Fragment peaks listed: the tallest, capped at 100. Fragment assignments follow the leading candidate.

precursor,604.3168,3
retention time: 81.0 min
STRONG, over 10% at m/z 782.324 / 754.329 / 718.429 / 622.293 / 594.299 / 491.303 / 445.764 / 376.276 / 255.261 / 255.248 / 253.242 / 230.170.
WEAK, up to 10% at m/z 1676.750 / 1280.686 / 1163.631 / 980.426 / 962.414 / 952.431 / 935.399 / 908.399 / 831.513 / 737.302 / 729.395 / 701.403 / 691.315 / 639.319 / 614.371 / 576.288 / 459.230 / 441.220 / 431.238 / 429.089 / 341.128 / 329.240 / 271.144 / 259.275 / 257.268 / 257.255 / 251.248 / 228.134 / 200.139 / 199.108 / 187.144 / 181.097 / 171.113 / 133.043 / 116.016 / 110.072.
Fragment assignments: 376.276 (y1 +K[TMT6plex]), 491.303 (y2 +D), 718.429 (y4 +NL), 831.513 (y5 +I), 459.230 (b4), 622.293 (b5 +Y), 782.324 (b6 +C[Carbamidomethyl]), 980.426 (b8 +PT), 701.403 (y4-NH3), 441.220 (b4-H2O), 962.414 (b8-H2O), 431.238 (a4), 594.299 (a5), 754.329 (a6), 952.431 (a8), 133.043 (immonium C(cam)), 230.170 (intact tag)
Candidate sequences:
1) RNTSYC[Carbamidomethyl]PTINLDK[TMT6plex] (confidence 0.99)
Modified residues: carbamidomethylation on C6 and a TMT 6/10/11-plex tag on K13 | Precursor error: +2.2 ppm | Explained intensity: 39% | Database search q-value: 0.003 | Taxon: Cyprinodon variegatus | Order not shown by the fragments: R1-S4, P7-T8, N10-L11

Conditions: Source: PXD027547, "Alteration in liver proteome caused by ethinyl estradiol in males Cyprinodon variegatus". Species: Cyprinodon variegatus. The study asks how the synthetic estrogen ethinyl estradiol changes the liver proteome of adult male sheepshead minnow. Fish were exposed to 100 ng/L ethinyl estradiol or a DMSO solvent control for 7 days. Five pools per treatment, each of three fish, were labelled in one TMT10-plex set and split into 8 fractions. The sample: run type: fraction series; material: liver; sex: male; TMT mix: 5 ethinyl estradiol 100 ng/L pools and 5 solvent control (DMSO) pools; time: 7 days exposure. For digestion, trypsin was used. The instrument in this experiment was LTQ Orbitrap Elite.